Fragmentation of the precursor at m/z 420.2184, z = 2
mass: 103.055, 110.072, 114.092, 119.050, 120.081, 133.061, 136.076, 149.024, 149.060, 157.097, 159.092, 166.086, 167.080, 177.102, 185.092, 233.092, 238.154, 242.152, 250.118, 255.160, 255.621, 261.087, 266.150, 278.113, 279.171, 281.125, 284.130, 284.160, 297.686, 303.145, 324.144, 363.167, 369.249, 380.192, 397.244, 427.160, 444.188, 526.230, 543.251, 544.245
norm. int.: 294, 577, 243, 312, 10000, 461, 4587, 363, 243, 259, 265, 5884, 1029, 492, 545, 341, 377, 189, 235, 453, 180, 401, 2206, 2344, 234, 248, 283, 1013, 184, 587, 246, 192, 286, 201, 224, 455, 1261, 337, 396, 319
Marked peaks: 120.081 -> imm F, 136.076 -> imm Y, 157.097 -> int PS-CO, 166.086 -> y1, 167.080 -> int PS-H2O, 185.092 -> int PS, 250.118 -> a2, 261.087 -> b2-NH3, 266.150 -> int PSV-H2O, 278.113 -> b2, 279.171 -> y2, 284.160 -> int PSV, 397.244 -> int PSVI, 444.188 -> b4-H2O, 543.251 -> b5-H2O, 544.245 -> b5-NH3
Putative peptide: YNPSVIF (prob. 0.75)
Observed mass: 838.422 Da

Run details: Cleaved with trypsin. The instrument was Q Exactive HF, and the fragmentation method was HCD.